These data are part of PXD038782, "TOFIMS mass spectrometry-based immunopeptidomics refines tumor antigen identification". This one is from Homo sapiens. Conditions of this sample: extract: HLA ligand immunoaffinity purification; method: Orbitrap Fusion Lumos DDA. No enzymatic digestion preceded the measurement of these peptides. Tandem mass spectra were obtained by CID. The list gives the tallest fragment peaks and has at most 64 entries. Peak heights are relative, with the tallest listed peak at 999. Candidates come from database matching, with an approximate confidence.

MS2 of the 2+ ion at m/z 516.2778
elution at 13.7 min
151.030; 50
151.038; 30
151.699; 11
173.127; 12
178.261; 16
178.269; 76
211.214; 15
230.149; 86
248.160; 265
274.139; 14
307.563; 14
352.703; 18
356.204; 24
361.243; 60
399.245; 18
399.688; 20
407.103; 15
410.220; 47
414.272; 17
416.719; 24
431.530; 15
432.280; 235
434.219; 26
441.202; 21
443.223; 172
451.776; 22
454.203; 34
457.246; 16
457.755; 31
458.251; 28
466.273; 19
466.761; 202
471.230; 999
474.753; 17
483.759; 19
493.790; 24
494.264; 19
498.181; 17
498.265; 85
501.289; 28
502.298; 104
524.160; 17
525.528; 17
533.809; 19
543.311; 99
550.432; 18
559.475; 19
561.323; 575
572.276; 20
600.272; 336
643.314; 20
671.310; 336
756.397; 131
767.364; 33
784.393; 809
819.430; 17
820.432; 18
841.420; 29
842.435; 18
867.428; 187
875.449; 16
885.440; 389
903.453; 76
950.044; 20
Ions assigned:
ion	m/z
y2 +TK	248.160
y3 +L	361.243
y4 +A	432.280
y5 +E	561.323
y8 +AQD	875.449
b3 +RAQ	356.204
b4 +D	471.230
b5 +E	600.272
b6 +A	671.310
b7 +L	784.393
b8 +T	885.440
b8++	443.223
y2-H2O	230.149
y4-H2O	414.272
y5-H2O	543.311
b4-NH3	454.203
b7-NH3	767.364
b8-H2O	867.428
b8-H2O++	434.219
a5	572.276
a6	643.314
a7	756.397
Peptide call: RAQDEALTK - confident
Elemental formula: C42H74N14O16; Monoisotopic mass: 1030.5407 Da; Intensity explained: 79%; Cleavages seen: 7 of 8; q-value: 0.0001; From protein: Cingulin-like protein 1 (CGNL1, Q0VF96); Protein positions: 1026-1034; Protein's organism: Homo sapiens; Measured neutral mass: 1030.541 Da; Residues the ladder does not order: A2-Q3